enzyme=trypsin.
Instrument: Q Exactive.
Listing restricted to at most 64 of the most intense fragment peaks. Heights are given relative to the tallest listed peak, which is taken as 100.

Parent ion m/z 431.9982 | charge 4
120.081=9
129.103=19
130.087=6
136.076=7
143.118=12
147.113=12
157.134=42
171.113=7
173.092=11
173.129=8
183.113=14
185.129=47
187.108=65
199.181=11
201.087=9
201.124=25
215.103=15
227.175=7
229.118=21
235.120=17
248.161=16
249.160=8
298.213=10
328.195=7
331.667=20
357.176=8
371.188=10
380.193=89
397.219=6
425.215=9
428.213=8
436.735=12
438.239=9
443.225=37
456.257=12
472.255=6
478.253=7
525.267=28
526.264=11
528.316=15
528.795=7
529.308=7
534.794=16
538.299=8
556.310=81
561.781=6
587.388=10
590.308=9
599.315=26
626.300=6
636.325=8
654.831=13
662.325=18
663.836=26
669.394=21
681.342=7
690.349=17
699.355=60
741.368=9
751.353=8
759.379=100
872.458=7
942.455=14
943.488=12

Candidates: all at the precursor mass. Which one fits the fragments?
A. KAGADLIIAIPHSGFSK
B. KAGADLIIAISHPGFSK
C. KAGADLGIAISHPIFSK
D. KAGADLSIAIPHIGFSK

Choose A, KAGADLIIAIPHSGFSK. Count of matched b and y ions: 15 for A, 13 for B, 4 for C and 5 for D.

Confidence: 99%
Marked peaks: 147.11 [y1] | 438.24 [y4] | 525.27 [y5] | 662.33 [y6] | 331.67 [y6^2] | 759.38 [y7] | 380.19 [y7^2] | 872.46 [y8] | 436.74 [y8^2] | 472.26 [y9^2] | 528.80 [y10^2] | 328.20 [b4] | 443.23 [b5] | 556.31 [b6] | 669.39 [b7] | 129.10 [y1-18] | 130.09 [y1-17] | 741.37 [y7-18] | 371.19 [y7-18^2] | 183.11 [b2-17] | 120.08 [b3-18^2] | 425.22 [b5-18] | 538.30 [b6-18] | 528.32 [a6] | 157.13 [internal IA-28] | 185.13 [internal IA] | 199.18 [internal LI-28] | 201.12 [internal DL-28] | 227.18 [internal LI] | 229.12 [internal DL] | 235.12 [internal PH] | 298.21 [internal IIA] | 357.18 [internal GADL] | 526.26 [y5+i]